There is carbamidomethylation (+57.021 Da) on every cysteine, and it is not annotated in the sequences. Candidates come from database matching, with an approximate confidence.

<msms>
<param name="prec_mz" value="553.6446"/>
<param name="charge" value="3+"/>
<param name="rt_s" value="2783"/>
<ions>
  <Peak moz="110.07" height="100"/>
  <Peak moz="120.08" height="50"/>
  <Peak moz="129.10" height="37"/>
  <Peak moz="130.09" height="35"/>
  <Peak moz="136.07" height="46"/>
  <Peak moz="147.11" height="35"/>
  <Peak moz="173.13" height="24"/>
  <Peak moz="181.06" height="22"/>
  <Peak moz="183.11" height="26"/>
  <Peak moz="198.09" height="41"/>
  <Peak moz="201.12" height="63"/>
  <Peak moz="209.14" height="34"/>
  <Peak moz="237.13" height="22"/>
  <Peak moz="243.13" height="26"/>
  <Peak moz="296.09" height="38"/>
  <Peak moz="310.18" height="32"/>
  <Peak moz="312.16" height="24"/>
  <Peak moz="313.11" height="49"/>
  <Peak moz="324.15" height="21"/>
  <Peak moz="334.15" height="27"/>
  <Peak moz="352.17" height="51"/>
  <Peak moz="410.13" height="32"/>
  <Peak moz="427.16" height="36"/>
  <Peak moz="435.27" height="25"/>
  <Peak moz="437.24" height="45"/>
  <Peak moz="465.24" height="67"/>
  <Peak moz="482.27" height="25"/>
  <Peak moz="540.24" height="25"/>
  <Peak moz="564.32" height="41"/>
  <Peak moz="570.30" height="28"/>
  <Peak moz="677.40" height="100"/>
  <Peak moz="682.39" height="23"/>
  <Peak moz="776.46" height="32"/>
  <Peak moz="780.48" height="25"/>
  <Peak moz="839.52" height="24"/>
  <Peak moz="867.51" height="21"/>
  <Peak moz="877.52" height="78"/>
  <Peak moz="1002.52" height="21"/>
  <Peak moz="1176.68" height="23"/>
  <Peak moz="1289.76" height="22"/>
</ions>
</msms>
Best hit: HVDIHTLWHLFLK
How sure: very high, 99%
Modifications: none; Calculated monoisotopic mass: 1657.9093 Da; Intensity explained: 37%; Bonds covered: 6 of 12; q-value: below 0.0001; Measured neutral mass: 1657.912 Da; Order not fixed by the main ion series: H1-V2, H5-W8, L10-L12
Interpreted peaks: 147.11 y1; 237.13 b2; 352.17 b3; 465.24 b4; 1002.52 b8; 570.30 b9++; 129.10 y1-H2O; 130.09 y1-NH3; 1176.68 y9-H2O; 1289.76 y10-H2O; 334.15 b3-H2O; 209.14 a2; 110.07 imm H; 120.08 imm F

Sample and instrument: Species sampled: Oryctolagus cuniculus cuniculus. Pooled sperm membrane protein extracts resolved by 1D SDS-PAGE, 5 gel slices in-gel trypsin digested; nanoLC C18 30-min gradient on TripleTOF 5600, data-dependent acquisition for SWATH spectral library. Sample details: strain: paternal line R; material: spermatozoa. Proteolysis: trypsin. Instrument for these spectra: TripleTOF 5600.